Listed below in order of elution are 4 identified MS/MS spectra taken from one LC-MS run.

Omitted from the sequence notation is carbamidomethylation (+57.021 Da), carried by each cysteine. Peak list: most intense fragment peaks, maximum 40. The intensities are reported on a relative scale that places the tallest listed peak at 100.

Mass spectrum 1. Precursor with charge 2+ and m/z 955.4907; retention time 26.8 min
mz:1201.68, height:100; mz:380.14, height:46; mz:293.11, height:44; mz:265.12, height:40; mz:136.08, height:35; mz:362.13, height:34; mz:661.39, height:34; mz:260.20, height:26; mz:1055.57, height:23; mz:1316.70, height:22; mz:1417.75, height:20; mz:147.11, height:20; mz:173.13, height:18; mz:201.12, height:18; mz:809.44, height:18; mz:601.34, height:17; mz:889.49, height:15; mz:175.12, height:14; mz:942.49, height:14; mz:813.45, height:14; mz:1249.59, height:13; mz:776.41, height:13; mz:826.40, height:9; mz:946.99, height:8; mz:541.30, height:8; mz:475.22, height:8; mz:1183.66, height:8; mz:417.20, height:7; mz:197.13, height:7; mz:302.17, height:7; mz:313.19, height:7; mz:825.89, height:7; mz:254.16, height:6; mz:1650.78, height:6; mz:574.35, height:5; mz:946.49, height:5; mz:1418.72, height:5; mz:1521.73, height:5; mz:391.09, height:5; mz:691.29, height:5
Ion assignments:
| m/z | ion |
|---|---|
| 147.11 | y1 |
| 260.20 | y2 |
| 574.35 | y5 |
| 661.39 | y6 |
| 776.41 | y7 |
| 889.49 | y8 |
| 1201.68 | y11 |
| 601.34 | y11(2+) |
| 1316.70 | y12 |
| 1417.75 | y13 |
| 809.44 | y15(2+) |
| 293.11 | b2 |
| 380.14 | b3 |
| 1249.59 | b11 |
| 1521.73 | b14 |
| 1650.78 | b15 |
| 825.89 | b15(2+) |
| 1183.66 | y11-H2O |
| 362.13 | b3-H2O |
| 475.22 | b4-H2O |
| 691.29 | b6-H2O |
| 265.12 | a2 |
| 946.49 | parent-H2O(2+) |
| 173.13 | internal-SL-CO |
| 201.12 | internal-SL |
| 302.17 | internal-SLT |
| 313.19 | internal-PSK |
| 417.20 | internal-SLTD |
| 541.30 | internal-PSKLD |
| 136.08 | imm Y |
| 826.40 | b15(2+) iso1 |
| 946.99 | parent-H2O(2+) iso1 |
Putative IDs:
#1 YESLTDPSKLDSGKELK (99%)
Precursor mass error: -0.6 ppm
Order taken from the database: Y1-E2, P7-K9, G13-K14

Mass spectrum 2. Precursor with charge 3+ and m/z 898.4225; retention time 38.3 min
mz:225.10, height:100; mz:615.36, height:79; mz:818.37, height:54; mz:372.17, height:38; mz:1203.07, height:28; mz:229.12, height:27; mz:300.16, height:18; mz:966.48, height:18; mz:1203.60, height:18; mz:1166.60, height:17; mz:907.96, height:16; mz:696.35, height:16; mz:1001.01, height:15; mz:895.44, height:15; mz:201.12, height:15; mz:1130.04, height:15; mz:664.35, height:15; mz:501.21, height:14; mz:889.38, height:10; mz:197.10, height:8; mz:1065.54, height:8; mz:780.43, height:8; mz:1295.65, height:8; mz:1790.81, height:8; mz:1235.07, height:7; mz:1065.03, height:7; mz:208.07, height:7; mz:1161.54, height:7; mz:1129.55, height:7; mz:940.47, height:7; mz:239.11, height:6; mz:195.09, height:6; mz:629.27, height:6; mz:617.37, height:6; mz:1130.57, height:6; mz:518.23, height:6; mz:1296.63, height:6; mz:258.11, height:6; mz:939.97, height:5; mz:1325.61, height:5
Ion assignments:
| m/z | ion |
|---|---|
| 615.36 | y5 |
| 696.35 | y11(2+) |
| 939.97 | y16(2+) |
| 1161.54 | y19(2+) |
| 1235.07 | y20(2+) |
| 225.10 | b2 |
| 372.17 | b3 |
| 501.21 | b4 |
| 629.27 | b5 |
| 664.35 | y11-CH4SO(2+) |
| 907.96 | y16-CH4SO(2+) |
| 1129.55 | y19-CH4SO(2+) |
| 197.10 | a2 |
| 258.11 | internal-EQ |
| 940.47 | y16(2+) iso1 |
| 1130.04 | y19-CH4SO(2+) iso1 |
Putative IDs:
#1 SHFEQWGTLTDCVVM[Oxidation]RDPNTKR (90%)
Precursor mass error: -1.1 ppm
Order taken from the database: S1-H2, G7-D11, C12-D17, P18-R22

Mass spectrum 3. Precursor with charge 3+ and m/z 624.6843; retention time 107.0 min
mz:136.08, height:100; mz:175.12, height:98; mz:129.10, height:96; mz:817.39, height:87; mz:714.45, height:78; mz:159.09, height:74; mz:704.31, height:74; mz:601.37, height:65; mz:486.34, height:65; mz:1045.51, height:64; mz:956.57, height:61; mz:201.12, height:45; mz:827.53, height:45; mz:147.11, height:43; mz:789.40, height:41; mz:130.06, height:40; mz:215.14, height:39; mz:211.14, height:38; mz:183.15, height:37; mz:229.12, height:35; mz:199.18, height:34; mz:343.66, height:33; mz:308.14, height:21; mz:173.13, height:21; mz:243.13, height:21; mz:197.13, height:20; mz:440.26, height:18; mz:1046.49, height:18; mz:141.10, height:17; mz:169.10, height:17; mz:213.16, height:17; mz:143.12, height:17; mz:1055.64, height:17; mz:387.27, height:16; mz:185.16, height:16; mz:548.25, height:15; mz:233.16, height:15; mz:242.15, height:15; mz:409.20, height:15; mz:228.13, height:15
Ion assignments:
| m/z | ion |
|---|---|
| 175.12 | y1 |
| 387.27 | y3 |
| 486.34 | y4 |
| 601.37 | y5 |
| 714.45 | y6 |
| 827.53 | y7 |
| 956.57 | y8 |
| 1055.64 | y9 |
| 704.31 | b6 |
| 817.39 | b7 |
| 409.20 | b7(2+) |
| 1045.51 | b9 |
| 308.14 | b5-H2O(2+) |
| 343.66 | b6-H2O(2+) |
| 789.40 | a7 |
| 185.16 | internal-LV-CO |
| 201.12 | internal-VE-CO |
| 213.16 | internal-LV |
| 215.14 | internal-EI-CO |
| 229.12 | internal-VE |
| 243.13 | internal-EI |
Putative IDs:
#1 RSCQTALVEILDVIVR (99%)
Precursor mass error: +0.6 ppm
Protein's organism: Homo sapiens
Order taken from the database: R1-A6, I14-V15

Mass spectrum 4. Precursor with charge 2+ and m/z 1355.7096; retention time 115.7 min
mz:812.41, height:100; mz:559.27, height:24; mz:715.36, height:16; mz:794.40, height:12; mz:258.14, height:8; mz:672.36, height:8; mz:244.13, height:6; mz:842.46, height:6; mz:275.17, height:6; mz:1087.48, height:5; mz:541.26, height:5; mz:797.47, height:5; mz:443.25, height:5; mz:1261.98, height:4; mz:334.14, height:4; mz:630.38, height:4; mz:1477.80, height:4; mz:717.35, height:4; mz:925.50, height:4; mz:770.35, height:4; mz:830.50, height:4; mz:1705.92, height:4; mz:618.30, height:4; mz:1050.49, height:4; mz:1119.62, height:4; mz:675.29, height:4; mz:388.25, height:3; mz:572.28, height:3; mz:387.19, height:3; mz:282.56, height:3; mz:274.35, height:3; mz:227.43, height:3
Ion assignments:
| m/z | ion |
|---|---|
| 275.17 | y2 |
| 388.25 | y3 |
| 630.38 | y5 |
| 830.50 | y7 |
| 1477.80 | y14 |
| 1705.92 | y16 |
| 559.27 | b5 |
| 672.36 | b6 |
| 842.46 | b8 |
| 258.14 | y2-NH3 |
| 541.26 | b5-H2O |
| 443.25 | internal-SILE |
Putative IDs:
#1 SEDKVIAVYDLGGGTFDISILEIQK (90%)
Precursor mass error: -2.4 ppm
Protein's organism: Homo sapiens
Order taken from the database: S1-V5, A7-V8, D10-L11, G12-I18, S19-I20, L21-E22, Q24-K25

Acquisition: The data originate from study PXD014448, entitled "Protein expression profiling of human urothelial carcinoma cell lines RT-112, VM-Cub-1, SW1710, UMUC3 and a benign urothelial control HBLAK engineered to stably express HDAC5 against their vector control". The sample is from Homo sapiens. The study examines how stable lentiviral overexpression of HDAC5 changes the proteome of four urothelial carcinoma cell lines (RT112, VM-Cub-1, SW1710, UM-UC-3), each compared with its vector-only control. A benign immortalized urothelial cell line (HBLAK) with vector only was included as a non-cancerous reference. Cells lysed in urea/thiourea/CHAPS buffer, proteins stacked in acrylamide gel, in-gel trypsin digestion; label-free LC-MS on Ultimate 3000 RSLC with 2 h gradient and Q Exactive Plus, data-dependent top10; MaxQuant LFQ. Sample conditions: strain: VM-CUB-1; material: cultured cells; genotype: empty vector control; health: urothelial carcinoma; medium: DMEM GlutaMAX with 10% fetal calf serum. The protease used was trypsin. Spectra were acquired by HCD fragmentation.